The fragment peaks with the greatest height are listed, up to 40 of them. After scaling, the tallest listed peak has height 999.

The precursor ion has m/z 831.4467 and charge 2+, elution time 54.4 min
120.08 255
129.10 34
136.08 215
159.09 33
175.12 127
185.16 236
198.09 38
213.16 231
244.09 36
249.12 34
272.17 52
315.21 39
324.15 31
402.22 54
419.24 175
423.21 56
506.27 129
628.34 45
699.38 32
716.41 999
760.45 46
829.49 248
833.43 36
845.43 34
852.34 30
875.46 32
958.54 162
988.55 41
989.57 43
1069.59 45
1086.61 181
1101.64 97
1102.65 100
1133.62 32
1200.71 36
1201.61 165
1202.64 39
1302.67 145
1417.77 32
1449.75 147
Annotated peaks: 120.08 (imm. F) | 175.12 (y1) | 185.16 (a2) | 213.16 (b2) | 244.09 (internal DQ) | 249.12 (internal FT) | 402.22 (y3-NH3) | 419.24 (y3) | 506.27 (y4) | 699.38 (y6-NH3) | 716.41 (y6) | 829.49 (y7) | 958.54 (y8) | 1302.67 (y11) | 1449.75 (y12)
First choice: VLFTDQEIPISPFR
Conf.: 0.99
Molecular formula: C78H120N18O22
Calculated monoisotopic mass: 1660.8825 Da
Error: -2.2 ppm
Explained intensity: 66%
Bond coverage: 8 of 13
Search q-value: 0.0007
Observed mass: 1660.879 Da
Residues whose order the peaks leave open: V1-L2, T4-Q6, P9-I10, P12-F13

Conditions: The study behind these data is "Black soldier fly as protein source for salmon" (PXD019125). Species sampled: Salmo salar. Recorded for this sample: material: skin mucus; time: 7 weeks of feeding. Proteolysis was carried out with trypsin. Spectra were recorded on Q Exactive using HCD fragmentation.